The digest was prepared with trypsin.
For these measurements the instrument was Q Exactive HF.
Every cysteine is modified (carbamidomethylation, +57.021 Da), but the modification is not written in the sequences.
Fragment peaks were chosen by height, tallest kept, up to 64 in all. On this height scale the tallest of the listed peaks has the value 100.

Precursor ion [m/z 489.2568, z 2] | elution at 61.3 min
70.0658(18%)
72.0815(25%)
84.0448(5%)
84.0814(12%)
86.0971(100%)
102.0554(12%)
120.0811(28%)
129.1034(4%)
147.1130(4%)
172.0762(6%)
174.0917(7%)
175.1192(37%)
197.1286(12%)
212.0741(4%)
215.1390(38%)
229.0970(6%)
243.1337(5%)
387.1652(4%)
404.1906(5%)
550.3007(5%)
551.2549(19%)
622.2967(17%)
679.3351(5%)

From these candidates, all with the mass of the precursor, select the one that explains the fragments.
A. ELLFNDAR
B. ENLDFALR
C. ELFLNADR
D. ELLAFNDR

It is D, ELLAFNDR. Count of matched b and y ions: 3 for A, 1 for B, 2 for C and 5 for D.

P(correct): 0.99
What each peak is: immonium L/I (86.0971), a2 (215.1390), y1 (175.1192), immonium F (120.0811), y4 (551.2549), y5 (622.2967), a1 (102.0554), b2 (243.1337), immonium E-H2O (84.0448), y3 (404.1906), y3-NH3 (387.1652)